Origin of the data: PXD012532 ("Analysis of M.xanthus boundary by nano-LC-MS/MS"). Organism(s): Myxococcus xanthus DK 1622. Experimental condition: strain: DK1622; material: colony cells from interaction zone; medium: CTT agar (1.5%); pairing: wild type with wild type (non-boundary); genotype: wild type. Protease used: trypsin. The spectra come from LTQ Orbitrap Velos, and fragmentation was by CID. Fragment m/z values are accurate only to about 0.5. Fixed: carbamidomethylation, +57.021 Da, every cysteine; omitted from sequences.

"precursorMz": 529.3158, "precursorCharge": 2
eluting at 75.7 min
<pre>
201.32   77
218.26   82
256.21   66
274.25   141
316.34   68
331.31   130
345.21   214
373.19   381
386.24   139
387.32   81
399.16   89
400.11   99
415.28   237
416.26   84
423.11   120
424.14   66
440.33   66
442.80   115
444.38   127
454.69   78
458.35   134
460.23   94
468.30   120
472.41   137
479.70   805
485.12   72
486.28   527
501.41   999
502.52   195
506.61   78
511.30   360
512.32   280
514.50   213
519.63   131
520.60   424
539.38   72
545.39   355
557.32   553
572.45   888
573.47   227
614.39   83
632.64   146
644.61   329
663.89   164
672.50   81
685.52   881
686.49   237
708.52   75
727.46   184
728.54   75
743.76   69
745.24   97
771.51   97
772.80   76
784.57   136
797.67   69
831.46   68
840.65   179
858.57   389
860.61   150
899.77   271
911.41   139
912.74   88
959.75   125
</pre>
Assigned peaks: 218.26 is y2, 331.31 is y3, 444.38 is y4, 501.41 is y5, 572.45 is y6, 685.52 is y7, 784.57 is y8, 274.25 is b3, 373.19 is b4, 486.28 is b5, 557.32 is b6, 614.39 is b7, 727.46 is b8, 840.65 is b9, 201.32 is y2-NH3, 256.21 is b3-H2O, 468.30 is b5-H2O, 539.38 is b6-H2O, 345.21 is a4, 458.35 is a5, 520.60 is prec-H2O^2, 502.52 is y5 M+1, 573.47 is y6 M+1, 686.49 is y7 M+1, 728.54 is b8 M+1
Candidate: ASDVLAGLIAK - confident, 99%
PTMs: none; Chemical formula: C47H84N12O15; Precursor mass error: -0.8 ppm; Matched intensity: 53%; Cleavages seen: 7 of 10; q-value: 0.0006; Taxon: Myxococcus xanthus; Termini: one end was not made by the enzyme; Order not shown by the fragments: A1-D3, A10-K11